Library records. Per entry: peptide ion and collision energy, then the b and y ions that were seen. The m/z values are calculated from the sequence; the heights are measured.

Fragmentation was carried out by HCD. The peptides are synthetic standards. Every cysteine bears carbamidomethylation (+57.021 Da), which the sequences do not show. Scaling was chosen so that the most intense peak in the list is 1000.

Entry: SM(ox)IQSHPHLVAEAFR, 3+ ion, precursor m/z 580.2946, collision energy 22
175.119: 8 y1
235.075: 329 b2
348.159: 84 b3
393.224: 26 y3
403.232: 19 y7^2+
467.714: 95 b8^2+
471.761: 16 y8^2+
476.217: 33 b4
520.288: 256 y9^2+
522.267: 34 y4
524.256: 123 b9^2+
563.249: 19 b5
573.790: 123 b10^2+
588.817: 99 y10^2+
593.304: 124 y5
609.308: 39 b11^2+
632.333: 230 y11^2+
673.830: 24 b12^2+
692.373: 105 y6
696.363: 359 y12^2+
700.308: 67 b6
709.348: 13 b13^2+
752.905: 1000 y13^2+
805.457: 46 y7
826.422: 12 y14^2+
934.420: 25 b8
1039.568: 23 y9

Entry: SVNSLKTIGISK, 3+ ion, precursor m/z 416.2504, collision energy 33
147.113: 635 y1
187.108: 476 b2
234.145: 1000 y2
301.151: 63 b3
347.229: 102 y3
373.742: 135 y7^2+
388.183: 28 b4
404.250: 647 y4
430.284: 98 y8^2+
450.761: 15 b9^2+
473.800: 342 y9^2+
517.334: 304 y5
530.822: 609 y10^2+
580.356: 141 y11^2+
618.382: 865 y6
730.409: 78 b7
746.477: 564 y7
859.561: 181 y8
946.593: 70 y9

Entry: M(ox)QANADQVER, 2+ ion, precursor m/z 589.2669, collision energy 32
175.119: 219 y1
276.101: 395 b2
304.162: 138 y2
347.138: 172 b3
403.230: 66 y3
531.289: 319 y4
646.315: 249 y5
717.353: 317 y6
831.396: 771 y7
902.433: 1000 y8
1030.491: 142 y9

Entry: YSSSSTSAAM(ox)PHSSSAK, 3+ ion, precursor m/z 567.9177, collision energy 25
147.113: 25 y1
251.103: 422 b2
501.737: 77 y10^2+
545.253: 186 y11^2+
595.777: 260 y12^2+
639.293: 376 y13^2+
682.809: 289 y14^2+
713.358: 198 y7
726.325: 1000 y15^2+
769.841: 475 y16^2+
931.430: 74 y9
1002.467: 31 y10

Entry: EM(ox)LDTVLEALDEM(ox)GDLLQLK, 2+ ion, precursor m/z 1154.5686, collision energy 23
147.113: 116 y1
260.197: 684 y2
388.255: 818 y3
501.340: 418 y4
614.424: 104 y5
705.312: 401 b6
729.451: 72 y6
786.472: 238 y7
818.396: 403 b7
947.439: 483 b8
1018.476: 488 b9
1062.550: 319 y9
1131.560: 476 b10
1177.577: 1000 y10
1246.587: 372 b11
1290.661: 440 y11
1361.698: 763 y12
1490.741: 441 y13
1603.825: 84 y14

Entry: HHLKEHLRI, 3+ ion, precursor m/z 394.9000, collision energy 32
132.102: 327 y1
138.066: 125 b2^2+
258.656: 94 b4^2+
269.677: 571 y4^2+
275.125: 875 b2
288.203: 563 y2
323.177: 180 b5^2+
388.209: 155 b3
398.245: 286 y6^2+
401.287: 779 y3
454.787: 223 y7^2+
523.317: 420 y8^2+
538.346: 813 y4
667.389: 833 y5
795.484: 1000 y6
908.568: 309 y7